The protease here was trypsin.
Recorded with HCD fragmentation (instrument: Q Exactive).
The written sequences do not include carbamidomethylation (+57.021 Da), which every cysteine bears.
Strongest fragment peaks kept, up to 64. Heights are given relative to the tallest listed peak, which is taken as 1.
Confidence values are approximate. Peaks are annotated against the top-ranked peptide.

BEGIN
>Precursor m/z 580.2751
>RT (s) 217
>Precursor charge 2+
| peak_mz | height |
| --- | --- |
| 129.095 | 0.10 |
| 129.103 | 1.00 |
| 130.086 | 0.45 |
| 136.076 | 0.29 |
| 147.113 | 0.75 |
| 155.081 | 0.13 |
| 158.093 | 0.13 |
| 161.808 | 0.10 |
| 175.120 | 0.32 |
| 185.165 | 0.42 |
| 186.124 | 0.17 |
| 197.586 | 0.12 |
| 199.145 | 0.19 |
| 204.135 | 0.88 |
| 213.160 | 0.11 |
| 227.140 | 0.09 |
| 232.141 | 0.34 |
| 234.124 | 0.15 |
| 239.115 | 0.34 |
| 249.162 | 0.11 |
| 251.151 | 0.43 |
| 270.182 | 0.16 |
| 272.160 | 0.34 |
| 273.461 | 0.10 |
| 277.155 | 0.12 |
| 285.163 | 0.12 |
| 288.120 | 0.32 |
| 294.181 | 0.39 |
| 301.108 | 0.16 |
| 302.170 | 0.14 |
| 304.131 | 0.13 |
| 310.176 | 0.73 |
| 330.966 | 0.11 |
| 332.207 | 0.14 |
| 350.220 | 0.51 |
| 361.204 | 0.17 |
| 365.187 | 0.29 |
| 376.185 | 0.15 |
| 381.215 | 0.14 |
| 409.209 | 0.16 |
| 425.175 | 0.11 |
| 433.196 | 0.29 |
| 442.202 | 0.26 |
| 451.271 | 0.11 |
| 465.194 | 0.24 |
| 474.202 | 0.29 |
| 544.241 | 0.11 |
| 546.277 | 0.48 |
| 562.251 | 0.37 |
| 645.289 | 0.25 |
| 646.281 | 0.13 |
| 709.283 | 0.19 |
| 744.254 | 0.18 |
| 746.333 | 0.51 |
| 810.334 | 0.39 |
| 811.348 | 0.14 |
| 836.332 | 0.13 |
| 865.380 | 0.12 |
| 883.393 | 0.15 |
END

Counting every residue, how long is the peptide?
Residues: 11.

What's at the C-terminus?
Lysine, written K.

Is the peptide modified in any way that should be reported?
Yes. Reportable: oxidation on M7.

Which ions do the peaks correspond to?
129.103: y1-H2O | 130.086: y1-NH3 | 147.113: y1 | 185.165: a2 | 186.124: y2-H2O | 204.135: y2 | 213.160: b2 | 288.120: int TGE | 332.207: b3-H2O | 350.220: b3 | 376.185: y4 | 442.202: y9-CH4SO(2+) | 451.271: b4 | 465.194: y9-H2O(2+) | 474.202: y9(2+) | 645.289: y7-CH4SO | 709.283: y7 | 746.333: y8-CH4SO | 810.334: y8 | 883.393: y9-CH4SO

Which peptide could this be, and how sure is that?
VLHTGEM[Oxidation]GDGK, 0.99

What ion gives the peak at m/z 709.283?
m/z 709.283, ion y7, the last 7 residues (GEMGDGK), charge 1+.